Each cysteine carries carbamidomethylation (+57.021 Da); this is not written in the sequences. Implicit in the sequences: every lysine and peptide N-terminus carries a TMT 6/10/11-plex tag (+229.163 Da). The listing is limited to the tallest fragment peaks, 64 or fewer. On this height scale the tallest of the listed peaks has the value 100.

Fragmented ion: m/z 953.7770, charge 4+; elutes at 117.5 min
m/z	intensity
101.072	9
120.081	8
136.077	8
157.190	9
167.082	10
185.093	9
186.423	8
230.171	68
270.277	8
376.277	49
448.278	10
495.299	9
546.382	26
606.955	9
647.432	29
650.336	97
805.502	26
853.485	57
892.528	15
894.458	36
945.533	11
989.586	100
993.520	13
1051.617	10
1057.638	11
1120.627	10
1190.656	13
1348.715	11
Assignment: AFSDPFVQNLKPSLVYDLAQMPSGTTGLK
Estimated confidence: 0.99
Alternatives: -
Mods: only the fixed ones | Chemical formula: C166[13C]12H282N37[15N]3O49S | Calculated monoisotopic mass: 3811.0839 Da | Error: -1.3 ppm | Intensity explained: 93% | Cleavages seen: 16 of 28 | Source protein: Heat shock 70 kDa protein 4 (hspa4b, Q7ZUM5) | Observed mass: 3811.079 Da | Residues whose order the peaks leave open: A1-F2, S3-D4, P5-F6, Q8-L10, P12-S13, L14-V15, Y16-D17, L18-Q20, G24-T25, G27-L28
Peak labels:
m/z 989.586: y(8)
m/z 650.336: b(4)
m/z 230.171: tag ion
m/z 853.485: b(11) 2+
m/z 376.277: y(1)
m/z 894.458: b(6)
m/z 647.432: y(4)
m/z 546.382: y(3)
m/z 805.502: y(6)
m/z 892.528: y(7)
m/z 1190.656: b(17) 2+
m/z 993.520: b(7)
m/z 945.533: b(13) 2+
m/z 1348.715: b(10)
m/z 1120.627: y(9)
m/z 448.278: b(2)
m/z 167.082: PS-H2O internal
m/z 1051.617: b(15) 2+
m/z 185.093: PS internal
m/z 495.299: y(8) 2+
m/z 101.072: Imm-Q
m/z 136.077: Imm-Y
m/z 120.081: Imm-F

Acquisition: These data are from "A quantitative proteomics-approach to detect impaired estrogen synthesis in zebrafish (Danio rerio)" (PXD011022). Source organism: Danio rerio. Experimental condition: material: testis; time: 21 days exposure. The sample was digested using trypsin. Recorded on Q Exactive.